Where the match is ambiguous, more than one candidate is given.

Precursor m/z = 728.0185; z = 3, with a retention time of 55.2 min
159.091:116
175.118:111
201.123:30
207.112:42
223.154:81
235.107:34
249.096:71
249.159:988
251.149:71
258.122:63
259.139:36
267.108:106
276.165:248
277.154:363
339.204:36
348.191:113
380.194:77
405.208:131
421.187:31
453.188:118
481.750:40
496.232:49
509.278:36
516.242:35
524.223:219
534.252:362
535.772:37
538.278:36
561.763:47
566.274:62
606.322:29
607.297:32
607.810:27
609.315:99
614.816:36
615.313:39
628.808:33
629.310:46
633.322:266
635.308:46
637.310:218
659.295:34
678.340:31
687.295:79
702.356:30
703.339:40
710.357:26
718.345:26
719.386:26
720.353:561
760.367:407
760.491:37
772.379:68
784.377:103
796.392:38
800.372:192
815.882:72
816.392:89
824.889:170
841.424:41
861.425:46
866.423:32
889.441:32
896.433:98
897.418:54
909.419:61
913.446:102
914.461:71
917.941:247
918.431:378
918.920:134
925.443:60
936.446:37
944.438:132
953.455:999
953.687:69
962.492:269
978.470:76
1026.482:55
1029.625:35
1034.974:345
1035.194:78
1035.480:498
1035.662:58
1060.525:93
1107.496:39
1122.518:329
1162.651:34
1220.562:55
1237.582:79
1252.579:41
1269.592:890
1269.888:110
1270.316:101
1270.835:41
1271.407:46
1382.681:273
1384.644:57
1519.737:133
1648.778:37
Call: LYAWEHIFC(cam)K(gg)SVEETR
Reliability: secure
PTMs: carbamidomethylation on C9 and a diglycine remnant of ubiquitin on K10
Formula: C98H144N26O29S
Theoretical neutral mass: 2181.0313 Da
Precursor error: +1.1 ppm
Matched intensity: 77%
Backbone bonds with an ion: 14 of 15
Protein match: ATP-binding cassette sub-family C member 9 (Abcc9, P70170)
Species: Mus musculus
Residues whose order the peaks leave open: W4-E5
Explained peaks: y1+ at 175.118, y2+ at 276.165, y3+ at 405.208, y4+ at 534.252, y5+ at 633.322, y6+ at 720.353, y7+ at 962.492, y7++ at 481.750, y8+ at 1122.518, y8++ at 561.763, y9+ at 1269.592, y9++ at 635.308, y10+ at 1382.681, y11+ at 1519.737, y11++ at 760.367, y13++ at 917.941, y14++ at 953.455, y15++ at 1034.974, b2+ at 277.154, b3+ at 348.191, b6+ at 800.372, b7+ at 913.446, b8+ at 1060.525, b9+ at 1220.562, b12+ at 1648.778, b12++ at 824.889, y2-NH3+ at 259.139, y4-H2O+ at 516.242, y5-H2O+ at 615.313, y6-NH3+ at 703.339, y9-NH3+ at 1252.579, y13-NH3++ at 909.419, y14-H2O++ at 944.438, y15-NH3++ at 1026.482, b12-H2O++ at 815.882, b12-NH3++ at 816.392, a2+ at 249.159, a6+ at 772.379, int. YA-CO at 207.112, int. HI-CO at 223.154, int. YA at 235.107, int. EH-H2O at 249.096, int. HI at 251.149, int. AW at 258.122, int. EH at 267.108, int. EHI at 380.194, int. YAW at 421.187, int. WEH at 453.188, int. AWEH at 524.223, int. WEHI at 566.274, imm(W) at 159.091, y15++ M+1 at 1035.480

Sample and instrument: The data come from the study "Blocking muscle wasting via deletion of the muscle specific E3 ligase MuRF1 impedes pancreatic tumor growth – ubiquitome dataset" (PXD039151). Sample: Mus musculus. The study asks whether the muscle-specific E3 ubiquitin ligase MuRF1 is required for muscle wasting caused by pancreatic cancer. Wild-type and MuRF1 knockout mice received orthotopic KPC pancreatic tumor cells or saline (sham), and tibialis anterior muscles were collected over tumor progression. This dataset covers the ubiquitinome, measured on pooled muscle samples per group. Conditions of this sample: material: tibialis anterior muscle (pooled); extract: diGly (K-ε-GG) ubiquitin remnant peptide enrichment. The protease used was trypsin. Instrument: Orbitrap Fusion Lumos; fragmentation: HCD.